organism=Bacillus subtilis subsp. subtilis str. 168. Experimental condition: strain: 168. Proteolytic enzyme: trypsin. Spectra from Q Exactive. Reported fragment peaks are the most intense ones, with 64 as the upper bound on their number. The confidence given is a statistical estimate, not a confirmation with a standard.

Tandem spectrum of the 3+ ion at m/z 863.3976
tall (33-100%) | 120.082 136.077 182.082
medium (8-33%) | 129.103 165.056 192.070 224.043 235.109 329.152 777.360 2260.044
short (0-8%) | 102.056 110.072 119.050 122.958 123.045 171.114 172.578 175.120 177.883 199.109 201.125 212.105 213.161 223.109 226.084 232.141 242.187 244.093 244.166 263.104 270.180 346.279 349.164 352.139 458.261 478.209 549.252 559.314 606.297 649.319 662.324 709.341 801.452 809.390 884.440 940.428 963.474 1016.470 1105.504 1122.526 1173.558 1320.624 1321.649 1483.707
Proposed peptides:
- KITDTIEENEFYPNHEAIDFY (0.90)
Mods: none; Intensity explained: 67%; Backbone bonds with an ion: 9 of 20; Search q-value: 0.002; From protein: Aryl-phospho-beta-D-glucosidase BglA (bglA, P42973); Protein positions: 46-66; Peptide ends: one end was not made by the enzyme
Labelled peaks:
182.082,y1+ +Y
329.152,y2+ +F
1105.504,y9+
242.187,b2+ +KI
458.261,b4+ +TD
559.314,b5+ +T
1173.558,b10+
1320.624,b11+ +F
1483.707,b12+ +Y
1016.470,b17++
2260.044,b19+ +ID
212.105,internal PN
226.084,internal EN-H2O
235.109,internal DF-CO
244.093,internal EN
263.104,internal DF
349.164,internal PNH
478.209,internal PNHE
662.324,internal PNHEAI
102.056,imm(E)
110.072,imm(H)
120.082,imm(F)
136.077,imm(Y)